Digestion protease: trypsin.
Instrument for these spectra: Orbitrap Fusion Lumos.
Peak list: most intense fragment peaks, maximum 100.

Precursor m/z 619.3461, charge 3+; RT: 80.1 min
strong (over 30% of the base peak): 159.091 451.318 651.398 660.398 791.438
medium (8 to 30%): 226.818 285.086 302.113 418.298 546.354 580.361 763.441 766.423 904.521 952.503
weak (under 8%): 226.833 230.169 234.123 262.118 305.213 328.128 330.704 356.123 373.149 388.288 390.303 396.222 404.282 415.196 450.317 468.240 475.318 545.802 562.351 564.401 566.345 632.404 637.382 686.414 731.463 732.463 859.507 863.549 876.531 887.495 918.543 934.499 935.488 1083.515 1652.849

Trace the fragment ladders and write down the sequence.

The precursor ion (m/z 619.3461, charge 3+) has a neutral mass of 1855.016 Da.

With water plus a proton (19.018) as the starting point, the y ladder from the C-terminus reads:
y1 451.318: +432.300 = K(+304.21)
y2 580.361: +129.043 = E
y3 651.398: +71.037 = A
y4 766.423: +115.025 = D
y5 952.503: +186.080 = W
How far from the last y ion to MH+? 903.52 = an open gap

With a proton (1.007) as the starting point, the b ladder from the N-terminus reads:
b1 418.298: +417.291 = L/I with the terminal +304.21
b2 475.318: +57.020 = G
b3 546.354: +71.036 = A
b4 660.398: +114.044 = N
b5 791.438: +131.040 = M
b6 904.521: +113.083 = L/I

Peptide: [+304.2071]-IGANMIWDAEK[+304.2071] | calculated mass: 1855.016 Da. Caveat: nothing in these steps tells L from I.

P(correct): 99%
Interpreted peaks: 660.398 b4; 791.438 b5; 451.318 y1; 651.398 y3; 159.091 imm(W); 580.361 y2; 766.423 y4; 904.521 b6; 546.354 b3; 952.503 y5; 418.298 b1; 763.441 a5; 302.113 int(WD); 475.318 b2; 305.213 whole tag; 562.351 y2-H2O; 632.404 a4; 876.531 a6; 390.303 a1; 373.149 int(WDA); 934.499 y5-H2O; 415.196 int(IWD); 468.240 y5-NH3++; 887.495 b6-NH3